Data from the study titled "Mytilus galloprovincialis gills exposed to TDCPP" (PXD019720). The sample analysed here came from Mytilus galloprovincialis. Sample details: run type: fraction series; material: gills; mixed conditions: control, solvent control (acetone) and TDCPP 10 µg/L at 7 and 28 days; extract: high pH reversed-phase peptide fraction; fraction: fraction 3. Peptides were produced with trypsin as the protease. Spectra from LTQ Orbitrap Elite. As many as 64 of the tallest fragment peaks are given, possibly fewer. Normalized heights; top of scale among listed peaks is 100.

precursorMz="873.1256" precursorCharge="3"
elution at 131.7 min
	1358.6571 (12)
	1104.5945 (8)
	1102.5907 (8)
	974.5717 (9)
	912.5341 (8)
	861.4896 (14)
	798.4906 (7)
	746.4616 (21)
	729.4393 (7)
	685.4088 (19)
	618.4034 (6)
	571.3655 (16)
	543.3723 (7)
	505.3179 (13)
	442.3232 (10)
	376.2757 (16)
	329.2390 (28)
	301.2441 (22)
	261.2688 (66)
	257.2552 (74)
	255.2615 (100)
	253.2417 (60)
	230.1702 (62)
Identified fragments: cleaved tag = 230.1702; a1 = 301.2441; b1 = 329.2390; y1 = 376.2757; b2 = 442.3232; y2 = 505.3179; a3 = 543.3723; b3 = 571.3655; y3 = 618.4034; b4 = 685.4088; y4-17 = 729.4393; y4 = 746.4616; b5 = 798.4906; y5 = 861.4896; b6 = 912.5341; y6 = 974.5717; b10 = 1358.6571
Peptide call: [TMT6plex]-VLENLNC[Carbamidomethyl]GNDERIDQLEK[TMT6plex] - 99%
PTMs: a TMT 6/10/11-plex tag on the N-terminus, carbamidomethylation on C7 and a TMT 6/10/11-plex tag on K18
Explained intensity: 47%
Backbone bonds with an ion: 13 of 17
Stretches of unproven order: C7-D10, E11-R12